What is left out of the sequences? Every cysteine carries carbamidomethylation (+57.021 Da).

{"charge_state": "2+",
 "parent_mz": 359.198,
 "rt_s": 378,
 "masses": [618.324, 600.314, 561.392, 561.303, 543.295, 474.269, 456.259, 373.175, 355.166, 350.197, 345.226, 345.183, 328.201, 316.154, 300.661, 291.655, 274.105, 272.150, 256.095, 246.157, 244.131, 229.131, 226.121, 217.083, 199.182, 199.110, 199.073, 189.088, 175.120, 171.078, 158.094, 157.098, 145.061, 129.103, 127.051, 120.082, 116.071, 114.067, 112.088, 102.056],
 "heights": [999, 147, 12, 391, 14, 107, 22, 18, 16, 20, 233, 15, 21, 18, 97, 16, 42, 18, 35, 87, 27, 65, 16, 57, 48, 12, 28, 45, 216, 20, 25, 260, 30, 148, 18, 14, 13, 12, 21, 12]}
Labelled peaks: y1 +R 175.120, y2 +A 246.157, y3 +V 345.226, y4 +E 474.269, y5 +S 561.303, y6 +G 618.324, b2 +VG 157.098, b3 +S 244.131, b4 +E 373.175, y1-NH3 158.094, y2-NH3 229.131, y3-NH3 328.201, y4-H2O 456.259, y5-H2O 543.295, y5-H2O^2 272.150, y6-H2O 600.314, y6-H2O^2 300.661, b3-H2O 226.121, b4-H2O 355.166, a2 129.103, precursor-H2O^2 350.197, GS-H2O internal 127.051, GS internal 145.061, SE-CO internal 189.088, SE-H2O internal 199.073, SE internal 217.083, GSE-H2O internal 256.095, GSE internal 274.105, SEV internal 316.154, immonium E 102.056, immonium R-NH3 112.088
Top hit: VGSEVAR [0.99]
Modified residues: none
Calculated monoisotopic mass: 716.3817 Da
Cleavages seen: 6 of 6
Precursor neutral mass: 716.381 Da
Order not fixed by the main ion series: none

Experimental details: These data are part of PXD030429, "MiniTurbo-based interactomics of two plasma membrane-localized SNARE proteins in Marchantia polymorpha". Sample species: Marchantia polymorpha. Proteolysis was carried out with trypsin. Instrument: Q Exactive, HCD.